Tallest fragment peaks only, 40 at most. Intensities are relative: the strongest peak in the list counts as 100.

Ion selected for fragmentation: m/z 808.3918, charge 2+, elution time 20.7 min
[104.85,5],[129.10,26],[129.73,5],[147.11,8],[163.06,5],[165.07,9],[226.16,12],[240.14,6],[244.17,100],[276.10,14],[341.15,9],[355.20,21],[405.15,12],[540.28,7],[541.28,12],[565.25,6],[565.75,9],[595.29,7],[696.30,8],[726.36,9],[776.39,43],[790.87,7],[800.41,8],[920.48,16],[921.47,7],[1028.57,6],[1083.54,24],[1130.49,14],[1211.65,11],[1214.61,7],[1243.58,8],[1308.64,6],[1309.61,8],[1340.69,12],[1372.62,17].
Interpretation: M[Oxidation]QEKYSFAEIEPK (confidence 0.99)
Elemental formula: C72H110N16O24S
Calculated mass: 1614.7600 Da
Precursor mass error: +5.6 ppm
Cleavages seen: 8 of 12
Precursor neutral mass: 1614.769 Da
Residues whose order the peaks leave open: M1-Q2, S6-E9
Assignments:
[104.85,5] (?),[129.10,26] (y1-18),[129.73,5] (?),[147.11,8] (y1),[163.06,5] (?),[165.07,9] (?),[226.16,12] (y2-18),[240.14,6] (?),[244.17,100] (y2),[276.10,14] (b2),[341.15,9] (b3-64),[355.20,21] (y3-18),[405.15,12] (b3),[540.28,7] (?),[541.28,12] (?),[565.25,6] (?),[565.75,9] (b9^2),[595.29,7] (?),[696.30,8] (b5),[726.36,9] (y12-17^2),[776.39,43] (precursor-64^2),[790.87,7] (?),[800.41,8] (?),[920.48,16] (y8),[921.47,7] (?),[1028.57,6] (?),[1083.54,24] (y9),[1130.49,14] (b9),[1211.65,11] (y10),[1214.61,7] (?),[1243.58,8] (b10),[1308.64,6] (?),[1309.61,8] (?),[1340.69,12] (y11),[1372.62,17] (b11).

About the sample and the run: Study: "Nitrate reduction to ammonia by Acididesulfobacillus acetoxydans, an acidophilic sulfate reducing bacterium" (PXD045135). The biological source of the sample is Acididesulfobacillus acetoxydans. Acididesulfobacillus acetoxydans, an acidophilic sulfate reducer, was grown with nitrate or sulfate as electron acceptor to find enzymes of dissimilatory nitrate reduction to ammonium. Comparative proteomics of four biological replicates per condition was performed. The sample was digested using trypsin. How were the spectra acquired? On Orbitrap Exploris 480, using HCD.